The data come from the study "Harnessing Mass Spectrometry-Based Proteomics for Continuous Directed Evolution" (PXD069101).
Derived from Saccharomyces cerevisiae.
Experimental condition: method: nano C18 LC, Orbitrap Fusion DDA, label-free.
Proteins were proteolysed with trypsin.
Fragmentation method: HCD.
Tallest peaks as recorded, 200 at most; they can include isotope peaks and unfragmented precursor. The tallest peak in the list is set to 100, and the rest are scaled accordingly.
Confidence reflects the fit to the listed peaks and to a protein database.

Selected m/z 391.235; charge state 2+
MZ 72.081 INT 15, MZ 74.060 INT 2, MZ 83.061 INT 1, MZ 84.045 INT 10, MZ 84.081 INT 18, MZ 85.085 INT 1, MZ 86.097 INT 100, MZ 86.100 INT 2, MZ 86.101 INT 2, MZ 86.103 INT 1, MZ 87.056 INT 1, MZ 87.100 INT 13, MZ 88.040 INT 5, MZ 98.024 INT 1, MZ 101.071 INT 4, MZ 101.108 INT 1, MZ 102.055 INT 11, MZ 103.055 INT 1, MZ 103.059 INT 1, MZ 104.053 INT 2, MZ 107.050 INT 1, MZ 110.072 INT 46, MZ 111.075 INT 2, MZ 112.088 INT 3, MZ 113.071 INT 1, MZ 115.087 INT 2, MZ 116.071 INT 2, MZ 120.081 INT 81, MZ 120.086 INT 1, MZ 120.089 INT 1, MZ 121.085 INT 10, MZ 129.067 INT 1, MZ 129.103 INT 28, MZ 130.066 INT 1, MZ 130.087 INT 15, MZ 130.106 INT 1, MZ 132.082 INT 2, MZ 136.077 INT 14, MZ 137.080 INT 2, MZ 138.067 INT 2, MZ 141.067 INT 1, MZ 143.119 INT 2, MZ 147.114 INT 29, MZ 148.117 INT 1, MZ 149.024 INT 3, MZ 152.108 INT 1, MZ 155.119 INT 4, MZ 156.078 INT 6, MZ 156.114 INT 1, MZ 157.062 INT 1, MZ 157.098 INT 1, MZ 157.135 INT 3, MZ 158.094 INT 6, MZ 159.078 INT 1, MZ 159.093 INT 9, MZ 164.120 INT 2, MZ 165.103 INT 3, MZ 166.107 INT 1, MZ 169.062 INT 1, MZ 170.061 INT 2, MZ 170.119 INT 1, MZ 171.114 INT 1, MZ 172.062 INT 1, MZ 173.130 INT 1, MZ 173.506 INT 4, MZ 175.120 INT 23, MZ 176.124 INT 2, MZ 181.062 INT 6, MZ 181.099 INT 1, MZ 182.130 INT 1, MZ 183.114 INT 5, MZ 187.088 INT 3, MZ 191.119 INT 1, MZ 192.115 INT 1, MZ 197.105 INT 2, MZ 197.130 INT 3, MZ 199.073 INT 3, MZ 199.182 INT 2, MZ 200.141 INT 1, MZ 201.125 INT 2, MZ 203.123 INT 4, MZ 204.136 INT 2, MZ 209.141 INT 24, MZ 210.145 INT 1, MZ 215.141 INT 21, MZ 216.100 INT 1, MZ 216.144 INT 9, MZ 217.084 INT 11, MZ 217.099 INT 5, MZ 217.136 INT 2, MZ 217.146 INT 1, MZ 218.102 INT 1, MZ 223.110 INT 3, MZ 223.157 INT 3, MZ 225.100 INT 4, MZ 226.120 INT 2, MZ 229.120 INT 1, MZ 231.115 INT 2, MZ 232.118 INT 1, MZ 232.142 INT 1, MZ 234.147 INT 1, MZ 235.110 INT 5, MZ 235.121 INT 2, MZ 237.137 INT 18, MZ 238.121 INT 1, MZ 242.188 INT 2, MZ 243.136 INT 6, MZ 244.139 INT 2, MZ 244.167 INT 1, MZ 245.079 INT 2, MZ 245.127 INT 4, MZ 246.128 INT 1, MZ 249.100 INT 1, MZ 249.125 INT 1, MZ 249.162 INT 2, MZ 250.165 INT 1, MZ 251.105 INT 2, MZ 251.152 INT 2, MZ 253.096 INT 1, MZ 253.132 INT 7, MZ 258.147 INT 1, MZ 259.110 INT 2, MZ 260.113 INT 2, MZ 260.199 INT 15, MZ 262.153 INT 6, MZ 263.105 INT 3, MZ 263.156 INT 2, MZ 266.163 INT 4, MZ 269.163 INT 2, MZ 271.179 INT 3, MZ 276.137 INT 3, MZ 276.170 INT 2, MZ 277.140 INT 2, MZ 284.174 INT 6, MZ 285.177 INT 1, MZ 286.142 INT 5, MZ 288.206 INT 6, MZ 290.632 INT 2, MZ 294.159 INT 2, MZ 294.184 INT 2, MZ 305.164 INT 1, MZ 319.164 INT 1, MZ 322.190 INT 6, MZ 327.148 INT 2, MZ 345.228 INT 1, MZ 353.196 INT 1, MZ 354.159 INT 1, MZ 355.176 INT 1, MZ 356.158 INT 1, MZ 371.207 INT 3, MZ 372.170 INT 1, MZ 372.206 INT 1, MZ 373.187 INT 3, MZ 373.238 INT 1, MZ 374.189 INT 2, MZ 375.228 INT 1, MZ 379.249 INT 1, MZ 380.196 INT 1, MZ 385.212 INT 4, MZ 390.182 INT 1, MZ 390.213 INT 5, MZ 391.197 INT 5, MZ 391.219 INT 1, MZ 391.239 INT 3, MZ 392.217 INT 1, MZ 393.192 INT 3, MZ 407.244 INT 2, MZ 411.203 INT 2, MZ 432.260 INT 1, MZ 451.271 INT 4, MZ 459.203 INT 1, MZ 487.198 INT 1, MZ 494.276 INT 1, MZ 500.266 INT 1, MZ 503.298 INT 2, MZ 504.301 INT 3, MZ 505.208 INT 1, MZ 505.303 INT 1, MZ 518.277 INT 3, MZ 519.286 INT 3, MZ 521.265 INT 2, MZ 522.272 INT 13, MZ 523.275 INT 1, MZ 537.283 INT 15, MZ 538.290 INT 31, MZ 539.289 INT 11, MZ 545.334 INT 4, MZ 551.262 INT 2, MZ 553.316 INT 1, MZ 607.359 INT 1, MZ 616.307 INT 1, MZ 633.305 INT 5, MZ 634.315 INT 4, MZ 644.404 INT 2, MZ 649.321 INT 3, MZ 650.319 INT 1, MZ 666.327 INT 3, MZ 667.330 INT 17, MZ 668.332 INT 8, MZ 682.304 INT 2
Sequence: HVGLDIK
Est. probability: 99%
Formula: C35H60N10O10
Matched intensity: 37%
Bonds covered: 6 of 6
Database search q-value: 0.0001
Assignments:
  86.097 imm. L/I
  110.072 imm. H
  147.114 y1
  129.103 y1-H2O
  209.141 a2
  84.081 imm. K-NH3
  237.137 b2
  130.087 y1-NH3
  72.081 imm. V
  260.199 y2
  522.272 b5
  88.040 imm. D
  286.142 GLD internal
  385.212 VGLD internal
  266.163 a3
  545.334 y5
  644.404 y6
  407.244 b4
  294.159 b3
  242.188 y2-H2O
  111.075 imm. H iso1
  130.106 y1-H2O iso1
  494.276 a5
  148.117 y1 iso1
  375.228 y3
  523.275 b5 iso1
  101.108 imm. K
  379.249 a4
  85.085 imm. K-NH3 iso1
  210.145 a2 iso1